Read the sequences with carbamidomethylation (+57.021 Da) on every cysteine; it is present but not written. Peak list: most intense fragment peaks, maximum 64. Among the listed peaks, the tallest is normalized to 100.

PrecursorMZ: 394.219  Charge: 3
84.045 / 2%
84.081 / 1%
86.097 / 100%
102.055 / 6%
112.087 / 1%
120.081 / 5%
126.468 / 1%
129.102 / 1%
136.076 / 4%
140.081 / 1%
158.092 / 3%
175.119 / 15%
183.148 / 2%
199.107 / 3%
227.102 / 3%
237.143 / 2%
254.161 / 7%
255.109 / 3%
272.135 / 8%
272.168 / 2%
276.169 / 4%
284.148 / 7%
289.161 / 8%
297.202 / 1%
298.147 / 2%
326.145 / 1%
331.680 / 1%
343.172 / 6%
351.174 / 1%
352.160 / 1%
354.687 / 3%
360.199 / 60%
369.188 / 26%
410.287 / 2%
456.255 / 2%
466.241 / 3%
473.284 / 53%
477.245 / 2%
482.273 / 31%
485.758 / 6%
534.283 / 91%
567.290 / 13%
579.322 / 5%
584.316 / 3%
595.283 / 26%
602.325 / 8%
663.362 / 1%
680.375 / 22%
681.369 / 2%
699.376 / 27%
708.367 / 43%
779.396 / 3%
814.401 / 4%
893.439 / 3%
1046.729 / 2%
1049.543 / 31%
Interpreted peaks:
- immonium L/I, 86.097
- y9++, 534.283
- y3, 360.199
- y4, 473.284
- b6, 708.367
- y9-H2O, 1049.543
- b4, 482.273
- y6, 699.376
- internal-PRD, 369.188
- internal-PRDPE, 595.283
- a6, 680.375
- y1, 175.119
- y2-NH3, 272.135
- y2, 289.161
- y5, 602.325
- internal-PR, 254.161
- immonium E, 102.055
- y3-NH3, 343.172
- y8++, 485.758
- b5, 579.322
- y7, 814.401
- internal-PE, 227.102
- internal-PRDP, 466.241
- internal-PE-CO, 199.107
- y1-NH3, 158.092
- y5-H2O, 584.316
- b6++, 354.687
- immonium E-H2O, 84.045
- y6-H2O, 681.369
- y4-NH3, 456.255
- y8-NH3++, 477.245
- y4++, 237.143
- a2, 183.148
- immonium R-NH3, 112.087
Interpretation: LPRDPEIANR
Confidence in the match: almost certain, 99%
Other contenders: nothing close
Molecular formula: C50H85N17O16; Calculated monoisotopic mass: 1179.6360 Da; Bond coverage: 9 of 9; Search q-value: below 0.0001; From protein: PLP-dependent transferase (SMACR_08048, A0A8S8ZRG2); Protein's organism: Sordaria macrospora; Observed mass: 1179.635 Da

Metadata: Sample organism: Sordaria macrospora. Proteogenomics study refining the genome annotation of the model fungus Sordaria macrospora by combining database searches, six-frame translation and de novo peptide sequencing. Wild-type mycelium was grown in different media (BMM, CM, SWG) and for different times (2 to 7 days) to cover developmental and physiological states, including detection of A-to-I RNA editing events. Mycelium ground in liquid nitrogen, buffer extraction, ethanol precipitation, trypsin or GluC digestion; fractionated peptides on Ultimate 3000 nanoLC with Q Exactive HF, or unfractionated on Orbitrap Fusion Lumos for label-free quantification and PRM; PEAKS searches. Sample details: strain: R19027 (wild type); genotype: wild type; genome: PRJNA391581; material: mycelium; time: 7 days; medium: BMM liquid medium; method: trypsin digestion, pH 8. Protease for the digest: trypsin.